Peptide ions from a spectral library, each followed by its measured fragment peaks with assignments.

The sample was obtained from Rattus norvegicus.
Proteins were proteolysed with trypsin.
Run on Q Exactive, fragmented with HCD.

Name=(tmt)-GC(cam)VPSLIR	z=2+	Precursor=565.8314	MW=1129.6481
Mass,Abund,annotation
112.087,5.42,R-NH3 immonium
116.071,8.37,
156.113,8.07,
158.092,14.04,y1-NH3
167.081,7.00,int. PS-H2O
175.119,100.00,y1
185.092,7.68,int. PS
186.153,5.96,
188.159,5.07,
199.180,5.77,
230.170,48.72,intact tag
259.651,7.98,
271.176,17.13,y2-NH3
280.165,7.64,int. PSL-H2O
287.191,9.36,b1
298.176,11.54,int. PSL
329.238,6.11,
419.227,12.88,a2
447.222,39.79,b2
518.295,31.87,a3
546.290,65.13,b3
556.825,8.22,parent-H2O(2+)
568.344,17.21,y5-NH3
585.371,24.77,y5
684.440,8.95,y6
702.380,9.71,a5
712.364,21.91,b5-H2O
730.375,57.00,b5
802.456,6.44,
815.463,20.25,a6
825.448,8.05,b6-H2O
843.459,38.44,b6
901.490,14.57,
955.503,5.69,
956.537,7.40,b7
958.518,6.28,
972.528,38.08,
973.528,65.60,
975.537,43.08,
976.535,45.00,
//
ID confidence: firm, 99%